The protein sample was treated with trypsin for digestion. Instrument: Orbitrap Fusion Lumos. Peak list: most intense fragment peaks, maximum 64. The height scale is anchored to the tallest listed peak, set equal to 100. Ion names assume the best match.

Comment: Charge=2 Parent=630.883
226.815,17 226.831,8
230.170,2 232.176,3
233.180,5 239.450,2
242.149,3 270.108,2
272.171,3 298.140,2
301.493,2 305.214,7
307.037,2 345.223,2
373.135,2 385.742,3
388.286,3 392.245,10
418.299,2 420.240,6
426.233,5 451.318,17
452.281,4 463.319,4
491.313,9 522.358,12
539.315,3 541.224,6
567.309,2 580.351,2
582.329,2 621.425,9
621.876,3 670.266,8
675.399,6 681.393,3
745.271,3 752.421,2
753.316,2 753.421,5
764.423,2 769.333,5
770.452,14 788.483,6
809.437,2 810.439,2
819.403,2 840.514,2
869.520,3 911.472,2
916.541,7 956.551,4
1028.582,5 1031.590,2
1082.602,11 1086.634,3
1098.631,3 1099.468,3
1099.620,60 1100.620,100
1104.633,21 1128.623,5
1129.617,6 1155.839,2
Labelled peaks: 345.223 [y3 +IGR], 770.452 [y7], 869.520 [y8 +V], 392.245 [b1 +(tmtpro)-S], 491.313 [b2 +V], 675.399 [b4 +PS], 788.483 [b5 +L], 916.541 [b6 +Q], 753.421 [y7-NH3], 463.319 [a2], 621.876 [parent-H2O++], 305.214 [cleaved tag]
Best match: (tmtpro)-SVPSLQIGR
Match confidence: 99%
Mods: a TMTpro tag on the N-terminus
Molecular formula: C49[13C]7H98N14[15N]2O16
Share of listed intensity explained: 16%
Bonds covered: 5 of 8
Residues whose order the peaks leave open: P3-S4, I7-R9